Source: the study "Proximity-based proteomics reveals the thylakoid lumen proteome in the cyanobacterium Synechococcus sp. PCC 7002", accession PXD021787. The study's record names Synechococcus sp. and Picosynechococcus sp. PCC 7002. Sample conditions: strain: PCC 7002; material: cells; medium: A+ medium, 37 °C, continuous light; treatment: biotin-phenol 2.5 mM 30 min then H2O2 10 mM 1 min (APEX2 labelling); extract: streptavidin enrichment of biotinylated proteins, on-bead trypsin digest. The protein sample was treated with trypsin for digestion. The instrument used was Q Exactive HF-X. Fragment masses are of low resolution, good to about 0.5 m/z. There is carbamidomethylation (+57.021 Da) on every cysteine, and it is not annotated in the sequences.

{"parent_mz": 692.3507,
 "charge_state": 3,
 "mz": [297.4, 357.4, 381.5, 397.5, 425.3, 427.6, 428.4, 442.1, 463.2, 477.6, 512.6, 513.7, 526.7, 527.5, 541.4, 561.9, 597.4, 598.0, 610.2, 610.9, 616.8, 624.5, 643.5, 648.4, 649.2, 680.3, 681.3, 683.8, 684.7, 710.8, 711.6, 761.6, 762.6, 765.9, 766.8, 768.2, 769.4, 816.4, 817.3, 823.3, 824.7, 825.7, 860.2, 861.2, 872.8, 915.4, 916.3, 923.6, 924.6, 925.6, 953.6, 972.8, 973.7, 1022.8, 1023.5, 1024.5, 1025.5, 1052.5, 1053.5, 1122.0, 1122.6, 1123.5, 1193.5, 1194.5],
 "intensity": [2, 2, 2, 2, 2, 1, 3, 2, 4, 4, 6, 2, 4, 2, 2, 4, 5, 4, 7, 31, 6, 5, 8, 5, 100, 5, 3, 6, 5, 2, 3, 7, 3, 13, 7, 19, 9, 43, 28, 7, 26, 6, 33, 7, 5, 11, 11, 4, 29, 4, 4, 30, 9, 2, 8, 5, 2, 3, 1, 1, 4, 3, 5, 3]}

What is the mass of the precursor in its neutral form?
In daltons, 2074.030, from (m/z − 1.00728) × 3.

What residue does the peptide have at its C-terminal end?
Lysine, symbol K.

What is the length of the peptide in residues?
18 amino acid residues.

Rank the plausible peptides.
* MPQALNNIAVVYHYQGEK: secure

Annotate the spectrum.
[(860.2, "y_15 2+"), (972.8, "y_17 2+"), (924.6, "y_7"), (824.7, "y_14 2+"), (768.2, "y_13 2+"), (915.4, "y_16-H2O 2+ or y_16-NH3 2+"), (1023.5, "y_8"), (761.6, "y_6"), (624.5, "y_5"), (1193.5, "y_10"), (1024.5, "y_8 13C"), (597.4, "y_10 2+"), (1122.6, "y_9"), (925.6, "y_7 13C"), (561.9, "y_9 2+"), (953.6, "b_9"), (428.4, "b_4"), (762.6, "y_6 13C"), (1052.5, "b_10"), (1123.5, "y_9 13C"), (1194.5, "y_10 13C"), (357.4, "b_3"), (541.4, "b_5"), (1053.5, "b_10 13C")]

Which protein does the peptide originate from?
Photosystem I assembly protein Ycf3 (ycf3, B1XNN2, Picosynechococcus sp.), residues 105 to 122.

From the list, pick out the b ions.
b3, b4, b5, b9 and b10.

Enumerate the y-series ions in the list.
y5, y6, y7, y8, y9, y10, y13, y14, y15 and y17.